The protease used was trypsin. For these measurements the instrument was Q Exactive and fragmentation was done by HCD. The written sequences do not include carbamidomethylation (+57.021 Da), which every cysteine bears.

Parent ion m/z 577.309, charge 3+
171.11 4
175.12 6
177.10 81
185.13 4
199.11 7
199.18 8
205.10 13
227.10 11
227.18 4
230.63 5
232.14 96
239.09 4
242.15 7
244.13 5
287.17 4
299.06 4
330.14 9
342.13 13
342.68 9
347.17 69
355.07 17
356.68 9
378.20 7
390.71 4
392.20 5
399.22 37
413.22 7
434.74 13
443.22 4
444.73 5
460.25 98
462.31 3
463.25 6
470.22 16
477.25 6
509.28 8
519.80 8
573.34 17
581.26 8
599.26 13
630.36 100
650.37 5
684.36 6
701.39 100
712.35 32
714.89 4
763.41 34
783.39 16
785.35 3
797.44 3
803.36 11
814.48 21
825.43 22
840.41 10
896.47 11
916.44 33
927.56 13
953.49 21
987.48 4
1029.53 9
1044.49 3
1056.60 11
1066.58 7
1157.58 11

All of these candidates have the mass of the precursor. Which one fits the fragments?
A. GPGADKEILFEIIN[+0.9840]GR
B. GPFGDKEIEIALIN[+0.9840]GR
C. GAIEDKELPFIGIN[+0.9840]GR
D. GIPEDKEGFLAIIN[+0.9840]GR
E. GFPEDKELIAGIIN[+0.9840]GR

E, peptide GFPEDKELIAGIIN[+0.9840]GR. Per candidate, the matched b and y ions number 8 for A, 9 for B, 9 for C, 9 for D and 20 for E.

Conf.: 0.99
Marked peaks: internal-GI (171.11), y1 (175.12), a2 (177.10), internal-IA (185.13), internal-PE-CO (199.11), internal-LI-CO (199.18), b2 (205.10), internal-PE (227.10), internal-LI (227.18), y4++ (230.63), y2 (232.14), internal-IAG (242.15), internal-DK (244.13), y5++ (287.17), y3-NH3 (330.14), internal-PED (342.13), y3 (347.17), internal-GIIN[+0.9840] (399.22), y4-NH3 (443.22), y4 (460.25), internal-PEDK (470.22), y14+++ (509.28), y10-H2O++ (519.80), y5 (573.34), internal-PEDKE (599.26), y6 (630.36), y12++ (650.37), y7 (701.39), internal-PEDKEL (712.35), y13++ (714.89), y14++ (763.41), b7-H2O (785.35), b7 (803.36), y8 (814.48), b8 (916.44), y9 (927.56), b9 (1029.53), y10 (1056.60), b11 (1157.58)